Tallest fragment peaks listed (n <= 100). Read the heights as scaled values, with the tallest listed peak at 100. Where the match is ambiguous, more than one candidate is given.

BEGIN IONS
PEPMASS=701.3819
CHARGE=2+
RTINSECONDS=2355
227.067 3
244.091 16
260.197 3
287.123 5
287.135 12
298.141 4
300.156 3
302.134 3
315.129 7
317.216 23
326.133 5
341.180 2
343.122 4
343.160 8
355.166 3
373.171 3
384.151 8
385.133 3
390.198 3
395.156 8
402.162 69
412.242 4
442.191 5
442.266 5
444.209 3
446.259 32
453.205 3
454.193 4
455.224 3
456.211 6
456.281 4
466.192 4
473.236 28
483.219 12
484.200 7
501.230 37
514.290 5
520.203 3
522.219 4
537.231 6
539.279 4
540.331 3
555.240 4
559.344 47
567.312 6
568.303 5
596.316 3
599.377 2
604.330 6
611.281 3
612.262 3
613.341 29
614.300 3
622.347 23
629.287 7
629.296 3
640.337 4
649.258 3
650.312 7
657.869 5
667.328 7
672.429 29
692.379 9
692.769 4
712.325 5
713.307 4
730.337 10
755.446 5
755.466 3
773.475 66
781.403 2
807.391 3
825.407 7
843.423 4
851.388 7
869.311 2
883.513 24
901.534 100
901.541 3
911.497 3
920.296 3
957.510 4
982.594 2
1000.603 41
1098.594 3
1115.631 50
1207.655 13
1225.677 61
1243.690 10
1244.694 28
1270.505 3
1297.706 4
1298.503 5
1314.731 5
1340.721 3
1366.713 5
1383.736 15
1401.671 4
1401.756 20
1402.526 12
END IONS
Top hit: SAQDVQTIIEGLK
How sure: 0.99
PTMs: none | Formula: C60H104N16O22 | Precursor mass error: -1.3 ppm | Share of listed intensity explained: 74% | Cleavages seen: 11 of 12 | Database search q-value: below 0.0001 | Protein match: GTPase Era (era, B8H630) | Order not shown by the fragments: L12-K13
Fragment assignments:
- 244.091: int. QD
- 260.197: y2
- 287.135: b3
- 300.156: int. IEG
- 315.129: int. AQD
- 317.216: y3
- 343.160: int. QDV
- 384.151: b4-H2O
- 385.133: b4-NH3
- 402.162: b4
- 442.266: y8-H2O^2
- 444.209: int. DVQT
- 446.259: y4
- 456.281: int. QTII
- 473.236: a5
- 483.219: b5-H2O
- 484.200: b5-NH3
- 501.230: b5
- 559.344: y5
- 611.281: b6-H2O
- 612.262: b6-NH3
- 613.341: y11-H2O^2
- 622.347: y11^2
- 629.287: b6
- 657.869: y12^2
- 672.429: y6
- 692.379: p-H2O^2
- 712.325: b7-H2O
- 713.307: b7-NH3
- 730.337: b7
- 755.466: y7-H2O
- 773.475: y7
- 825.407: b8-H2O
- 843.423: b8
- 901.534: y8
- 982.594: y9-H2O
- 1000.603: y9
- 1098.594: y10-NH3
- 1115.631: y10
- 1225.677: y11-H2O
- 1243.690: y11
- 1297.706: y12-NH3
- 1314.731: y12
- 1401.756: p

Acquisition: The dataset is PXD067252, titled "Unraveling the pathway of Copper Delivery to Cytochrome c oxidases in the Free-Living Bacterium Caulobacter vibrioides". Sampled organism(s): Caulobacter vibrioides NA1000. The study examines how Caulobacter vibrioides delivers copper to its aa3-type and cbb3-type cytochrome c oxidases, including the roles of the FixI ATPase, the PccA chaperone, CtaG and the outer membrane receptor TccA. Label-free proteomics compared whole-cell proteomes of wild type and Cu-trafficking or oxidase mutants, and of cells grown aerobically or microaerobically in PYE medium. The sample: strain: NA1000; material: whole cells. Digestion protease: trypsin. Acquisition instrument: timsTOF Pro.